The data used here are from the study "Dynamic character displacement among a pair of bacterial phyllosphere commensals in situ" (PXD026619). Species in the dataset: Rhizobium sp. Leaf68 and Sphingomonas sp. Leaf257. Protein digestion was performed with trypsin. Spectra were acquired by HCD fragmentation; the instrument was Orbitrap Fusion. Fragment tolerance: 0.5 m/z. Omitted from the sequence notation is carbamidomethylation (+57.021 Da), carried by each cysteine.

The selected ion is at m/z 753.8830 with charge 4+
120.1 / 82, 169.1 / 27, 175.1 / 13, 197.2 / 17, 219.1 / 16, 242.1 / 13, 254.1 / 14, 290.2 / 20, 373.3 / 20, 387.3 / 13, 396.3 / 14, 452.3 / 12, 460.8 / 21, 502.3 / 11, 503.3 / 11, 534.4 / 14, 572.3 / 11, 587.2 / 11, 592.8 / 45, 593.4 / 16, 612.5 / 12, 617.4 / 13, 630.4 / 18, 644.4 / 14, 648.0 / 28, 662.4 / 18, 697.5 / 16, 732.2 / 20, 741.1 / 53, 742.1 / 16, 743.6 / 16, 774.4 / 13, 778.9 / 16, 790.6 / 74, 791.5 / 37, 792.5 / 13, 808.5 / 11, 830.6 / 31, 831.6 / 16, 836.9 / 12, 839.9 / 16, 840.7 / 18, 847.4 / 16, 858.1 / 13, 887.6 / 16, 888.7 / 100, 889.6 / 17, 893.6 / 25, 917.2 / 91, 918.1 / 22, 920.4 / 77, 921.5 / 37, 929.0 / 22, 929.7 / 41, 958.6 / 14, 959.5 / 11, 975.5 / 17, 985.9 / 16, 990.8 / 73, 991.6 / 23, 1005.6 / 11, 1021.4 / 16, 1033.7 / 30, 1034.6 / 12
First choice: MRVFQEEIFGPVVSVATFKDDEEALR
Confidence: 0.99
Also possible: none
Elemental formula: C135H210N34O42S
Monoisotopic mass: 3011.5063 Da
Share of listed intensity explained: 58%
Source protein: Aldehyde dehydrogenase (NS319_00035, A0A147I9R1)
Precursor neutral mass: 3011.503 Da
Residues the ladder does not order: M1-V3, T17-F18, E22-L25
Peak labels:
| m/z | ion |
|---|---|
| 120.1 | immonium F |
| 175.1 | y1 |
| 387.3 | b3 |
| 396.3 | b6++ |
| 460.8 | b7++ |
| 534.4 | b4 |
| 592.8 | y16+++ |
| 612.5 | y10++ |
| 617.4 | y5 |
| 644.4 | b5-H2O |
| 648.0 | y11++ |
| 662.4 | b5 |
| 697.5 | y12++ |
| 741.1 | y13++ |
| 774.4 | b6-NH3 |
| 790.6 | y14++ |
| 839.9 | y15++ |
| 847.4 | y7 |
| 888.7 | y16++ |
| 917.2 | y17++ |
| 920.4 | b7 |
| 921.5 | b7 isotope |
| 975.5 | y8 |
| 990.8 | y18++ |
| 1033.7 | b8 |
| 1034.6 | b8 isotope |